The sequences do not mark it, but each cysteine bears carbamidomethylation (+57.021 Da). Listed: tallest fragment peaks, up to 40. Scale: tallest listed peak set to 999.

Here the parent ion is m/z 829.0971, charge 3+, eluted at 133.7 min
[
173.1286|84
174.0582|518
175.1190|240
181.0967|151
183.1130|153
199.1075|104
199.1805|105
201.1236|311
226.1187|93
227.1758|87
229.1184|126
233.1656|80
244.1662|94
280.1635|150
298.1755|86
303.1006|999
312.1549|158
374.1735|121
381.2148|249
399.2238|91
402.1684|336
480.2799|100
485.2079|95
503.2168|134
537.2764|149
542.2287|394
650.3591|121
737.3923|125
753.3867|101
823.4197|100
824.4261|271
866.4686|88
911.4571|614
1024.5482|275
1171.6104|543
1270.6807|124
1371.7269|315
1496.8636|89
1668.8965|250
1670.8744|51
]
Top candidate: (ac)-MEVTGVSAPTVTVFISSSLNTFR 99%
Modifications: acetylation on the N-terminus
Elemental formula: C110H177N27O36S
Calculated monoisotopic mass: 2484.2570 Da
Mass error: +5.0 ppm
Matched intensity: 84%
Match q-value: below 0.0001
Species: Homo sapiens
Order not shown by the fragments: G5-A8, P9-V11, N20-F22
Ions assigned: 173.1286 -> VT-CO internal, 174.0582 -> b1, 175.1190 -> y1, 181.0967 -> PT-H2O internal, 183.1130 -> VT-H2O internal, 199.1075 -> PT internal, 201.1236 -> VT internal, 229.1184 -> EV internal, 280.1635 -> PTV-H2O internal, 298.1755 -> PTV internal, 303.1006 -> b2, 374.1735 -> a3, 399.2238 -> PTVT internal, 402.1684 -> b3, 485.2079 -> b4-H2O, 503.2168 -> b4, 537.2764 -> y4, 542.2287 -> b5-H2O, 650.3591 -> y5, 737.3923 -> y6, 823.4197 -> parent-NH3^3+, 824.4261 -> y7, 911.4571 -> y8, 1024.5482 -> y9, 1171.6104 -> y10, 1270.6807 -> y11, 1371.7269 -> y12, 1668.8965 -> y15

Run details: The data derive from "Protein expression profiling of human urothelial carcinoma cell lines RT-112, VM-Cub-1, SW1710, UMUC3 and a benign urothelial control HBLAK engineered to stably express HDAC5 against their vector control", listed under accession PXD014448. The sample derives from Homo sapiens. Experimental condition: strain: UM-UC-3; material: cultured cells; genotype: empty vector control; health: urothelial carcinoma; medium: DMEM GlutaMAX with 10% fetal calf serum. Proteins were cut into peptides with trypsin. For these measurements the instrument was Q Exactive and fragmentation was done by HCD.